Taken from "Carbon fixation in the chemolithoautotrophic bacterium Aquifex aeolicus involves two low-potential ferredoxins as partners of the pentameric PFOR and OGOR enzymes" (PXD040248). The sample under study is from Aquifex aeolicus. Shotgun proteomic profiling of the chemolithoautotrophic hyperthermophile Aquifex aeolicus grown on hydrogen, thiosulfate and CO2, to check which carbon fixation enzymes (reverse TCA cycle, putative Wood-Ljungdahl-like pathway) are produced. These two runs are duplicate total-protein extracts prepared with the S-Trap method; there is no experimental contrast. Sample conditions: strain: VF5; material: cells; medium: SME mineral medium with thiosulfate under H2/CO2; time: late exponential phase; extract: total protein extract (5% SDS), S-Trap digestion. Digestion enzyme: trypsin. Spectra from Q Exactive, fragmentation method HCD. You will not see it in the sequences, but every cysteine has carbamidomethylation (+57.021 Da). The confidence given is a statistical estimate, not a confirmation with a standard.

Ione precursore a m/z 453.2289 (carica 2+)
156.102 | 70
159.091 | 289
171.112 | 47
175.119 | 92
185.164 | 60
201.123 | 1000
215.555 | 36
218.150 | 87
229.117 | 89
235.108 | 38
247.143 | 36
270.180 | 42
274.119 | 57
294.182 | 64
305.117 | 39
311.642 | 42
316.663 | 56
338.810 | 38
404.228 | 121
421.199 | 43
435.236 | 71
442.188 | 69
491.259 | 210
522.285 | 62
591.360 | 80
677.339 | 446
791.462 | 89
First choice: DIWSWAK - confident, 98%
PTMs: none
Elemental formula: C44H60N10O11
Monoisotopic mass: 904.4443 Da
Precursor mass error: -1.2 ppm
Matched intensity: 68%
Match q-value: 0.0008
Protein: Putative sulfur carrier protein aq_1421 (aq_1421, O67415)
Location: 49-55
Taxon: Aquifex aeolicus
Measured neutral mass: 904.443 Da
Stretches of unproven order: D1-I2, A6-K7
Peaks accounted for:
159.091: imm. W
201.123: a2+
218.150: y2+
229.117: b2+
274.119: internal WS
404.228: y3+
491.259: y4+
677.339: y5+